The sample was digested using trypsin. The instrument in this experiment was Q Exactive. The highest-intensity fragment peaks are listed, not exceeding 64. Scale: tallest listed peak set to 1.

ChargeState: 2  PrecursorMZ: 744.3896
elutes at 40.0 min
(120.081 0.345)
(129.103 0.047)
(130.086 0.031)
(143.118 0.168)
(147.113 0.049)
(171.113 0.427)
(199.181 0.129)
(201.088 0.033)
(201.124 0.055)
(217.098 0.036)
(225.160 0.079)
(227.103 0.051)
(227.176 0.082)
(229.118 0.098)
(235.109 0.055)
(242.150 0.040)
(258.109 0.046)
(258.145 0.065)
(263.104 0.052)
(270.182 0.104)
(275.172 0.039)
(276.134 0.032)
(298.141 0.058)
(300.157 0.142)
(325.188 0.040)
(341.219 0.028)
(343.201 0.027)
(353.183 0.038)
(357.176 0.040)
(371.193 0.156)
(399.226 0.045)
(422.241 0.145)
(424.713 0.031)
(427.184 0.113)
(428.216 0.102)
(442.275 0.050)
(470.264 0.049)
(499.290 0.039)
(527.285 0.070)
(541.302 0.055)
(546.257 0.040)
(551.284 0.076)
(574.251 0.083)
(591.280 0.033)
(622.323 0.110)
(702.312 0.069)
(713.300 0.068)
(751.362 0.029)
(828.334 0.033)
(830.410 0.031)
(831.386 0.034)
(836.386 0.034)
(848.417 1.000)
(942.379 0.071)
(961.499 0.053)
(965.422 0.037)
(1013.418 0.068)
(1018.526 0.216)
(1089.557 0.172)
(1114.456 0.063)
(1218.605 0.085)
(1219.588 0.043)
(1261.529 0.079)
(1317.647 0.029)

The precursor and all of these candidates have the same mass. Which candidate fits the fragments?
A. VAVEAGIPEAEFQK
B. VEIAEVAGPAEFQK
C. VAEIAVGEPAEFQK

Select A (VAVEAGIPEAEFQK). b and y ions that find a matching peak: 17 for A, 6 for B and 10 for C.

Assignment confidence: very high
Fragment annotation: 848.417 is y7 | 171.113 is b2 | 120.081 is imm F | 1018.526 is y9 | 1089.557 is y10 | 143.118 is a2 | 371.193 is AVEA internal | 422.241 is y3 | 300.157 is AVE internal | 427.184 is PEAE internal | 622.323 is y5 | 270.182 is b3 | 229.118 is VE internal | 1218.605 is y11 | 574.251 is PEAEF internal | 551.284 is y4 | 527.285 is b6 | 702.312 is PEAEFQ internal | 258.145 is y2-NH3 | 298.141 is PEA internal | 201.124 is VE-CO internal | 961.499 is y8 | 227.103 is PE internal | 470.264 is b5 | 147.113 is y1 | 129.103 is y1-H2O | 258.109 is EAG internal | 399.226 is b4 | 242.150 is AGI internal | 357.176 is VEAG internal | 275.172 is y2 | 499.290 is a6 | 831.386 is y7-NH3 | 201.088 is EA internal | 276.134 is FQ internal | 130.086 is y1-NH3 | 424.713 is y7++ | 830.410 is y7-H2O | 751.362 is y6
Probable second peptide in the scan: IIFTANDGSC[Carbamidomethyl]SFR (2+, m/z 744.35): 227.176 is b2 | 828.334 is y7 | 942.379 is y8 | 1013.418 is y9 | 1114.456 is y10 | 1261.529 is y11